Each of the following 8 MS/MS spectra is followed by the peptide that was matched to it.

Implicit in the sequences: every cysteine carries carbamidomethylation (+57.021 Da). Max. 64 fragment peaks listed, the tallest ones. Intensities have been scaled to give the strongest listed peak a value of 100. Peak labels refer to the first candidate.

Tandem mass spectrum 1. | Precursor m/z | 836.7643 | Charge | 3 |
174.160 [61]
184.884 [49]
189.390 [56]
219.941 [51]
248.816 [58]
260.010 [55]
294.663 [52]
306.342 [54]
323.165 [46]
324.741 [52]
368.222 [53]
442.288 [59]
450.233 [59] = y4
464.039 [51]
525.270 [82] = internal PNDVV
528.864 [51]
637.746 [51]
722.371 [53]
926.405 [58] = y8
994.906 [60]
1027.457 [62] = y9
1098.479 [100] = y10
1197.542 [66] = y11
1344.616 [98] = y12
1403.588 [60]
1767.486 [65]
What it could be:
1. LVASVAVPNDVVFVATCQTSTSSR - fairly confident, 90%
Modified residues: only the fixed ones | Elemental formula: C107H178N30O37S

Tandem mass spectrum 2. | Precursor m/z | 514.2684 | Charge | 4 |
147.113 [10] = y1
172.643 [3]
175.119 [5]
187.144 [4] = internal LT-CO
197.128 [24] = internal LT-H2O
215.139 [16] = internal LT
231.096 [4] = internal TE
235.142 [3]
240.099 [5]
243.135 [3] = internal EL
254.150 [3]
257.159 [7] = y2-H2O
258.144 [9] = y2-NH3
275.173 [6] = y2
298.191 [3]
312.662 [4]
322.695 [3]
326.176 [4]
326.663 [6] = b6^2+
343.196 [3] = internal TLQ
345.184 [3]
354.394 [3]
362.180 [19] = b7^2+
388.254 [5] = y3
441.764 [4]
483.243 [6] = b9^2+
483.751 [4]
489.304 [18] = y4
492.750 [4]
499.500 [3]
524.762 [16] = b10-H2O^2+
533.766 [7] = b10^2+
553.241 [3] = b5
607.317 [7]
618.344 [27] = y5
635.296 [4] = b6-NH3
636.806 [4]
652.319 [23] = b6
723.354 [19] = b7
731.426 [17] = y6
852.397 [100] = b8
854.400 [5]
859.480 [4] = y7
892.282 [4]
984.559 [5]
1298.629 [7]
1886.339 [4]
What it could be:
1. RHGDSVAELTEQLETLQK - confident, 99%
Modified residues: none | Elemental formula: C86H144N26O32

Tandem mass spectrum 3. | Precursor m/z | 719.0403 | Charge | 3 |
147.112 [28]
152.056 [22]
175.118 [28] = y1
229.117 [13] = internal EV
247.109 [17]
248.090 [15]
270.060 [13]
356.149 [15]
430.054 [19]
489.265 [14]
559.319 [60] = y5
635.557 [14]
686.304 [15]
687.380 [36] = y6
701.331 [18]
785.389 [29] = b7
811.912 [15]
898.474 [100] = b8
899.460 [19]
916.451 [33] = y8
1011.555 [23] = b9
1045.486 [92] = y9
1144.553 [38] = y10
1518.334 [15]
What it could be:
1. MAKPEEVLIVENDQGEVVR - fairly confident, 90%
Modified residues: none | Elemental formula: C92H155N25O32S

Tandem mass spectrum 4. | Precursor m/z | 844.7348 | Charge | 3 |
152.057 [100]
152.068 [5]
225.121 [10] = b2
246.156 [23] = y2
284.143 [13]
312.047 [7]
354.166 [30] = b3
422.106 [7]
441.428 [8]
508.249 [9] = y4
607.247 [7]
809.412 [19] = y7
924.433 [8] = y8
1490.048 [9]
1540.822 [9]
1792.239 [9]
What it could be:
1. [Gln->pyro-Glu]-QLEAPFKPNIENDEDTSLFDAR - fairly confident, 90%
Modified residues: cyclisation to pyroglutamate on the N-terminus | Elemental formula: C111H166N28O40

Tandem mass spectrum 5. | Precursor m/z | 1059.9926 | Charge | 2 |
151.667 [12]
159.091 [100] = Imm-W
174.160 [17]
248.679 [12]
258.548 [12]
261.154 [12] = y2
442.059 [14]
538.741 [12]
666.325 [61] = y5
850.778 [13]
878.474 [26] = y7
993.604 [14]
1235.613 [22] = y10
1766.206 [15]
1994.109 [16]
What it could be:
1. EYWQNYEVELVNYQNK - fairly confident, 90%
Modified residues: none | Elemental formula: C97H135N23O31

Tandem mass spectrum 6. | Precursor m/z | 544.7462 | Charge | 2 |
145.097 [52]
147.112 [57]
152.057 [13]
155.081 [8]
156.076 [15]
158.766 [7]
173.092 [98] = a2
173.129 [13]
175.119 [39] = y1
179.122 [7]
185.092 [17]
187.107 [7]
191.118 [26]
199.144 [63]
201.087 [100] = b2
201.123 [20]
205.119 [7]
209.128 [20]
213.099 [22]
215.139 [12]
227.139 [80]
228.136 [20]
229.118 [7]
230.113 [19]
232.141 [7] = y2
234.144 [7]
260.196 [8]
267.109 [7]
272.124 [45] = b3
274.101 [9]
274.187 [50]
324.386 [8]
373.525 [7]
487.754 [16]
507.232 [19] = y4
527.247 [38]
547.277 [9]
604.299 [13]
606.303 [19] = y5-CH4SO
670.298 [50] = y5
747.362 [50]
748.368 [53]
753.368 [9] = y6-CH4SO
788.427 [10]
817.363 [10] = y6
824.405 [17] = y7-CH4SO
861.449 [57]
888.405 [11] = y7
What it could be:
1. AEAFYQM[Oxidation]GR - confident, 99%
Modified residues: oxidation on M7 | Elemental formula: C47H69N13O15S

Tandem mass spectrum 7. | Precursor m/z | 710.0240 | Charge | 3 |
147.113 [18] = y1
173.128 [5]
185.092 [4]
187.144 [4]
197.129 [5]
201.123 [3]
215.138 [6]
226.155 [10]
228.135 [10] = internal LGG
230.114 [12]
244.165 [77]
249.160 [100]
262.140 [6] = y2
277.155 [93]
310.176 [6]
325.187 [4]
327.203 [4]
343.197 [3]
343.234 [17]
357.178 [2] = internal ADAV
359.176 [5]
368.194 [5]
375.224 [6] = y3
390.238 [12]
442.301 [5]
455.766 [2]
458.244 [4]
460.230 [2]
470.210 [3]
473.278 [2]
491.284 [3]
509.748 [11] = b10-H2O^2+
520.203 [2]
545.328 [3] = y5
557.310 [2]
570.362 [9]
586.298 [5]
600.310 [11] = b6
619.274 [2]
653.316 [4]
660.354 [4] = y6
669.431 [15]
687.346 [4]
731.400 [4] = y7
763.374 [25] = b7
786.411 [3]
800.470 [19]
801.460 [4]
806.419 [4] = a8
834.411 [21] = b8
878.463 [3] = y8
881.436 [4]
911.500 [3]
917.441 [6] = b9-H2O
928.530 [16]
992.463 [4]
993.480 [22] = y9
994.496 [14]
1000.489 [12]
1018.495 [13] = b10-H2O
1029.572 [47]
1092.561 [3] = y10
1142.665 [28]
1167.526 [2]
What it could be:
1. TRDLGGYATTVDFADAVIDK - confident, 99%
Modified residues: none | Elemental formula: C93H146N24O33

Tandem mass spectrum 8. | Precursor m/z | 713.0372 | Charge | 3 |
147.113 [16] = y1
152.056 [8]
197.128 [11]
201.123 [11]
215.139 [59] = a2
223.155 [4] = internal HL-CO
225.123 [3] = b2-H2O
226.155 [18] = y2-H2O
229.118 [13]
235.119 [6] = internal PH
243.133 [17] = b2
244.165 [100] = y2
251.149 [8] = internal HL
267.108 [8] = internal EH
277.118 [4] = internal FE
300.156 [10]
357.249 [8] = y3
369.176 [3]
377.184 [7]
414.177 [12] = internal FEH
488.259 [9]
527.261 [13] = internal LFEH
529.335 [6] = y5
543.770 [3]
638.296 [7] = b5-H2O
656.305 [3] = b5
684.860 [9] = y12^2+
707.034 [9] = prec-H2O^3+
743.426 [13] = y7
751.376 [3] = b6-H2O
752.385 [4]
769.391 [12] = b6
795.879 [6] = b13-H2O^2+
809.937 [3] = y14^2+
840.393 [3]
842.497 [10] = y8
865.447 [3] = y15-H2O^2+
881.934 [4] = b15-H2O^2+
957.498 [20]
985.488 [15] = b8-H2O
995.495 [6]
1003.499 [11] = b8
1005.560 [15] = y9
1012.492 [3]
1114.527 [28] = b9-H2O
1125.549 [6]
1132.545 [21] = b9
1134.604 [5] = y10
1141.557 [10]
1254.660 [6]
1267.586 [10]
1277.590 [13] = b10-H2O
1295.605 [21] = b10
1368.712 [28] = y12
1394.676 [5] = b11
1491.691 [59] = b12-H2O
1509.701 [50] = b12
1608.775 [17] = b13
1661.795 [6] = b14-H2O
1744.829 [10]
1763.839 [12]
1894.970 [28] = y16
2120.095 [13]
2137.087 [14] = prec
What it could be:
1. ELFEHLPHEYVDVATLPK - confident, 99%
Modified residues: none | Elemental formula: C100H149N23O29

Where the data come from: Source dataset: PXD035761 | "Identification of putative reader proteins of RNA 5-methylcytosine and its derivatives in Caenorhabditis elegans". Derived from Caenorhabditis elegans. RNA pulldown study to find proteins that read 5-methylcytosine (m5C) and its oxidised derivatives (hm5C, hm5Cm, f5C) in C. elegans. Biotinylated RNA baits carrying modified cytosines in single-strand, double-strand and loop contexts were incubated with whole-worm lysates from gravid adults, with beads-only and unmodified-C baits as controls, in biological triplicate. Whole-worm lysate pulldown with biotinylated modified RNA baits; TCEP reduction, iodoacetamide alkylation, Lys-C/trypsin digestion, C18 desalting; nano RP-LC (50 cm EASY-Spray C18, 4 h gradient) on Q Exactive, DDA top-15 HCD; MaxQuant, iBAQ. Digestion enzyme: trypsin. The data come from Q Exactive. The peak lists were processed by MaxQuant, which moves fragments of known charge to their 1+ m/z.